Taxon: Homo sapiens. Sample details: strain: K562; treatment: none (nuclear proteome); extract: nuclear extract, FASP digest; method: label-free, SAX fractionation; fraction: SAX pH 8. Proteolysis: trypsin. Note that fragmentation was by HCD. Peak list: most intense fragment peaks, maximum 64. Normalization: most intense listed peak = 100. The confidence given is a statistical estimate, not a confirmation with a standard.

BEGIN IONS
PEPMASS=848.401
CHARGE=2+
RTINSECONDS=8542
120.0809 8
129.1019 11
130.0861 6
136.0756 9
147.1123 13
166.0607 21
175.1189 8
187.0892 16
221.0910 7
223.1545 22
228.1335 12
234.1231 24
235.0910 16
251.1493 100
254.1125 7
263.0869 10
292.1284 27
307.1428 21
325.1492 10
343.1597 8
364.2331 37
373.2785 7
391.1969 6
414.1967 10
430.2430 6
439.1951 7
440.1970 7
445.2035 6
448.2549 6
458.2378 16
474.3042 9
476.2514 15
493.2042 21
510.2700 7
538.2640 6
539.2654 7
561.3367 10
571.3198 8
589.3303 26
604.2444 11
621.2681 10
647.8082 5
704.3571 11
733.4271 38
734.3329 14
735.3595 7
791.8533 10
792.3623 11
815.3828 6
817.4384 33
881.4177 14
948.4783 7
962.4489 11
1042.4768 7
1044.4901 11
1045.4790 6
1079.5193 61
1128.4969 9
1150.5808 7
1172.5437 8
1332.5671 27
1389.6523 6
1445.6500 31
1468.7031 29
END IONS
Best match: LHIC(cam)QYFLQGEC(cam)K (confident)
Modifications: carbamidomethylation on C4 and carbamidomethylation on C12
Molecular formula: C75H114N20O21S2
Calculated mass: 1694.7909 Da
Share of listed intensity explained: 45%
Protein: Protein mono-ADP-ribosyltransferase PARP12 (PARP12, Q9H0J9)
Taxon: Homo sapiens
Identified fragments:
120.0809 imm F
129.1019 y1-H2O
130.0861 y1-NH3
136.0756 imm Y
147.1123 y1
223.1545 a2
251.1493 b2
292.1284 internal QY
307.1428 y2
364.2331 b3
439.1951 internal QYF
493.2042 y4
538.2640 b8++
604.2444 y5-NH3
621.2681 y5
791.8533 y12++
815.3828 b6
881.4177 y7
962.4489 b7
1044.4901 y8
1172.5437 y9
1332.5671 y10
1389.6523 b11
1445.6500 y11